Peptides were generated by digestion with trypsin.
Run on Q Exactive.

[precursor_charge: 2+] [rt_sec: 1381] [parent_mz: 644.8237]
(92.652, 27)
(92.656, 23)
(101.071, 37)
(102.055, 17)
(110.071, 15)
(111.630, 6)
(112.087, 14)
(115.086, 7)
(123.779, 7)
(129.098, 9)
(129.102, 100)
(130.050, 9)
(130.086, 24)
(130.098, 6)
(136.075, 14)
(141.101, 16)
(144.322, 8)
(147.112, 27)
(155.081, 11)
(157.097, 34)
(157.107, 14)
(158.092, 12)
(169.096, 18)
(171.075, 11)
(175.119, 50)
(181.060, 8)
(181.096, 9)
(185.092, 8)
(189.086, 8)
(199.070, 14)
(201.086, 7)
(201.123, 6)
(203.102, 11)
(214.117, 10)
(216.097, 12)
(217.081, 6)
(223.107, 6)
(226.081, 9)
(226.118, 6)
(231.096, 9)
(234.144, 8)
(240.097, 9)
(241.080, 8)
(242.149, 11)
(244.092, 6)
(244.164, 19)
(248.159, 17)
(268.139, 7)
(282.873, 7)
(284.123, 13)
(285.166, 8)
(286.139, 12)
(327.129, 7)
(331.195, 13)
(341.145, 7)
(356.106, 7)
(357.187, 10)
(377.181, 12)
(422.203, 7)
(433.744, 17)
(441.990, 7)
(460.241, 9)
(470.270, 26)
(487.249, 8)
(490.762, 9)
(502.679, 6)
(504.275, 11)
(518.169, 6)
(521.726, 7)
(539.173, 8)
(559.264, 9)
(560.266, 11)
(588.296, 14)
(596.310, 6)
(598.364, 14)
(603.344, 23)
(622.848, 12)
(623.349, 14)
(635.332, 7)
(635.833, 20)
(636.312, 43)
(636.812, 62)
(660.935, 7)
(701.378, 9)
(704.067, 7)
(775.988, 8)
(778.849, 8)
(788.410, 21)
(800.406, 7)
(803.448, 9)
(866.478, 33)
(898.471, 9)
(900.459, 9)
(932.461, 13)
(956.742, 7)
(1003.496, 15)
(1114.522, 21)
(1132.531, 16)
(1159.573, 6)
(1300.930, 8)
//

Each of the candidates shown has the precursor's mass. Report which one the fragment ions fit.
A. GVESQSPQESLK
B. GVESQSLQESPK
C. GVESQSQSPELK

B
b and y ion matches: 7 for A, 11 for B and 7 for C.

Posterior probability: 99%
Identified fragments:
- 101.071: immonium Q
- 102.055: immonium E
- 129.102: a2
- 130.086: y1-NH3
- 147.112: y1
- 157.097: b2
- 244.164: y2
- 286.139: b3
- 331.195: y3
- 460.241: y4
- 588.296: y5
- 636.312: parent-NH3²⁺
- 636.812: parent-NH3²⁺+i
- 701.378: y6
- 788.410: y7
- 1003.496: y9
- 1114.522: y10-H2O
- 1132.531: y10